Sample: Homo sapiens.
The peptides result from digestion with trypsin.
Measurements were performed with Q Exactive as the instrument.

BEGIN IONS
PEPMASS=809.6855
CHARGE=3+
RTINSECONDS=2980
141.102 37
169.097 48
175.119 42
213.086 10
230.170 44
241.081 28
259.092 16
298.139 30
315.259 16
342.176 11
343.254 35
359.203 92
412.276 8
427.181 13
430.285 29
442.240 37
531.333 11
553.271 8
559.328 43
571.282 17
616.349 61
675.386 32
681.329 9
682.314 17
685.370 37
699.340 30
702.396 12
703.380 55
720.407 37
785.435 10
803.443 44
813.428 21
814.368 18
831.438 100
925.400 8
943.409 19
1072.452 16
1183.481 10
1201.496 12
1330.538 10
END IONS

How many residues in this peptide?
Residues: 19.

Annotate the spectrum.
175.119: y1 | 359.203: y3 | 343.254: b1 | 430.285: b2 | 559.328: b3 | 616.349: b4 | 703.380: b5 | 831.438: b6 | 342.176: y3-NH3 | 442.240: y4-H3PO4 | 571.282: y5-H3PO4 | 699.340: y6-H3PO4 | 814.368: y7-H3PO4 | 943.409: y8-H3PO4 | 1072.452: y9-H3PO4 | 1201.496: y10-H3PO4 | 1330.538: y11-H3PO4 | 412.276: b2-H2O | 685.370: b5-H2O | 813.428: b6-H2O | 315.259: a1 | 531.333: a3 | 675.386: a5 | 803.443: a6 | 141.102: PA-CO internal | 169.097: PA internal | 241.081: EE-H2O internal | 259.092: EE internal | 298.139: PAE internal | 427.181: PAEE internal | 230.170: intact tag

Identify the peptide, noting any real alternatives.
(+229.16)-LSEGSQPAEEEEDQET(+79.97)PSR
P(correct): 0.99

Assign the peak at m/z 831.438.
Peak m/z 831.438 -> b6: the first 6 residues (LSEGSQ), charge 1+.

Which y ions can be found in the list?
y1 and y3.

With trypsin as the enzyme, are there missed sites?
No missed cleavages.

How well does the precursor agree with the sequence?
The expected m/z is 809.6848, making the error +0.9 ppm.